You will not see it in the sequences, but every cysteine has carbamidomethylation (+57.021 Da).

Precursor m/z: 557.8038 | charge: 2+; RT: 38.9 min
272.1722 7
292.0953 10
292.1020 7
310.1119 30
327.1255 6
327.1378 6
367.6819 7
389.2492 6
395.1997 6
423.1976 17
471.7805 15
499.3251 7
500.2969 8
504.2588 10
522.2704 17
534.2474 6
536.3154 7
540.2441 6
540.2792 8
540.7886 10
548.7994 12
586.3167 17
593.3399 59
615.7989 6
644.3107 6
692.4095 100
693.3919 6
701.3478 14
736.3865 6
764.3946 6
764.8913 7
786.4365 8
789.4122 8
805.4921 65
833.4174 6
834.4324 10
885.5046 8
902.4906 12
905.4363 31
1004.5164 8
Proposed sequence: GDHLVGFTLR 99%
Calculated mass: 1113.5931 Da
Share of listed intensity explained: 59%
Protein: 3-ketoacyl-CoA thiolase (NEF87_001314, A0ABY6HRC0)
Position in protein: 35-44
Precursor neutral mass: 1113.593 Da
Residues whose order the peaks leave open: G1-D2, T8-R10
Identified fragments:
692.4095 y6
805.4921 y7
593.3399 y5
310.1119 b3
522.2704 b5
423.1976 b4
471.7805 y8(2+)
548.7994 p-H2O(2+)
504.2588 b5-H2O
292.1020 b3-H2O
536.3154 y4
389.2492 y3

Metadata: The sample analysed here came from Candidatus Lokiarchaeum ossiferum. Experimental condition: material: formaldehyde-crosslinked cell lysate; treatment: anti-Lokiactin antibody pull-down; extract: immunoprecipitation, on-bead digest. Enzyme: trypsin. Spectra from timsTOF HT.